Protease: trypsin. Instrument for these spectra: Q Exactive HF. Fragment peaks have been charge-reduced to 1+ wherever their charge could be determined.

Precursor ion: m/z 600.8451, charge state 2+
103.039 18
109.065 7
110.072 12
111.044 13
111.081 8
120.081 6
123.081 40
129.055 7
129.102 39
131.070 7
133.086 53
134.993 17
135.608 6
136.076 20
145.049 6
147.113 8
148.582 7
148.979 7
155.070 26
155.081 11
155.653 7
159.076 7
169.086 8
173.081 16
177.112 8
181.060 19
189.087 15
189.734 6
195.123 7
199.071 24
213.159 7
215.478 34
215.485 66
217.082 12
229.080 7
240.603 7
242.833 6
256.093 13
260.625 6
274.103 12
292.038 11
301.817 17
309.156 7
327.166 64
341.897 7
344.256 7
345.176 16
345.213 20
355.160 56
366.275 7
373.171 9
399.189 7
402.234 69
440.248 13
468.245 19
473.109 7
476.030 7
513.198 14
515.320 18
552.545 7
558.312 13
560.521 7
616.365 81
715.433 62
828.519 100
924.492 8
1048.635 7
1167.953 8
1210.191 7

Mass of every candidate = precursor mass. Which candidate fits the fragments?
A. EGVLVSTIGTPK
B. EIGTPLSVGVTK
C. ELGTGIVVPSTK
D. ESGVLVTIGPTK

Answer: D
Series b and y, matched ions: 5 for A, 1 for B, 1 for C and 10 for D.

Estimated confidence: confident
Matched peaks: y8+ (828.519), y6+ (616.365), y4+ (402.234), y7+ (715.433), b4-H2O+ (355.160), y1-H2O+ (129.102), b2-H2O+ (199.071), y3+ (345.213), b5-H2O+ (468.245), y5+ (515.320), a4+ (345.176), a2+ (189.087), b3-H2O+ (256.093), b3+ (274.103), b2+ (217.082), internal GP (155.081), b4+ (373.171), y1+ (147.113), internal VL (213.159)